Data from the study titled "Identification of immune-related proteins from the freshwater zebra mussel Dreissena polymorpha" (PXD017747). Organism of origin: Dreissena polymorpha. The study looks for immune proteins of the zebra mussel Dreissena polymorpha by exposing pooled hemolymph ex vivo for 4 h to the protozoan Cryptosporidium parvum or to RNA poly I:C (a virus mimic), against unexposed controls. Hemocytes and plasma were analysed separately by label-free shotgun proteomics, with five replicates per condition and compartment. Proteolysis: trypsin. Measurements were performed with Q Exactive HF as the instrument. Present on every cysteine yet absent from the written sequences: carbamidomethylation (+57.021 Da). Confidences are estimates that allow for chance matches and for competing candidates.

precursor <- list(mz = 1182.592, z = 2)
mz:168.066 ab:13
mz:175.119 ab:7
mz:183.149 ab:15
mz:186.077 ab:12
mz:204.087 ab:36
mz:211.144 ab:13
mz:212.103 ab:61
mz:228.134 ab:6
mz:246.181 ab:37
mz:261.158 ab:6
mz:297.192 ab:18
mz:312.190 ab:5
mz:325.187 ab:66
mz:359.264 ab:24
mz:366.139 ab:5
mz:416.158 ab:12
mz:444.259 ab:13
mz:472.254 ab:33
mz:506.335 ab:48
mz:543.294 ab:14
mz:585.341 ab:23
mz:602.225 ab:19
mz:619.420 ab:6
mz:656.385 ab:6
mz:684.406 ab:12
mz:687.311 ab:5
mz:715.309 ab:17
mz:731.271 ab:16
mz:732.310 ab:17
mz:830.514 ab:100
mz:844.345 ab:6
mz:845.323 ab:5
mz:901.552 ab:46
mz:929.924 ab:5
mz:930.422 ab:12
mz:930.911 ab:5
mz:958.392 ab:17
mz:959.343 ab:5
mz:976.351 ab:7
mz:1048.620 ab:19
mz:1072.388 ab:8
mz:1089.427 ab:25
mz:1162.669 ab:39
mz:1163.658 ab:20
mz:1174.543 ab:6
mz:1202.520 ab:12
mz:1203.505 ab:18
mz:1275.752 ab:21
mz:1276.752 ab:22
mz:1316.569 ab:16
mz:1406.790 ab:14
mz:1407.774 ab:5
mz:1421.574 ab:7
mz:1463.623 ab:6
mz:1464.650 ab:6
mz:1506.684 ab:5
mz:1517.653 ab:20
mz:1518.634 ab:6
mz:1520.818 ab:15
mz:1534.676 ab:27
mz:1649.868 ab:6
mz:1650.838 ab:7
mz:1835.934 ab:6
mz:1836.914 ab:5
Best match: LPTGCGEQ[+0.9840]NMLNFAPNIFIVK, very likely
PTMs: deamidation on Q8; Monoisotopic mass: 2363.1654 Da; Share of listed intensity explained: 74%; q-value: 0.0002; Neutral mass: 2363.169 Da; Order not fixed by the main ion series: L1-P2, G4-C5, G6-E7, P15-N16, V20-K21
Ion assignments: 246.181 [y2], 359.264 [y3], 506.335 [y4], 619.420 [y5], 830.514 [y7], 901.552 [y8], 1048.620 [y9], 1162.669 [y10], 1275.752 [y11], 1406.790 [y12], 1520.818 [y13], 1649.868 [y14], 1835.934 [y16], 211.144 [b2], 312.190 [b3], 715.309 [b7], 844.345 [b8], 958.392 [b9], 1089.427 [b10], 1202.520 [b11], 1316.569 [b12], 1463.623 [b13], 1534.676 [b14], 1517.653 [b14-NH3], 183.149 [a2], 687.311 [a7], 212.103 [int PN], 228.134 [int LN], 261.158 [int IF], 325.187 [int PNI], 416.158 [int PTGC], 472.254 [int PNIF], 585.341 [int PNIFI], 602.225 [int PTGCGE], 684.406 [int PNIFIV], 1276.752 [y11 M+1]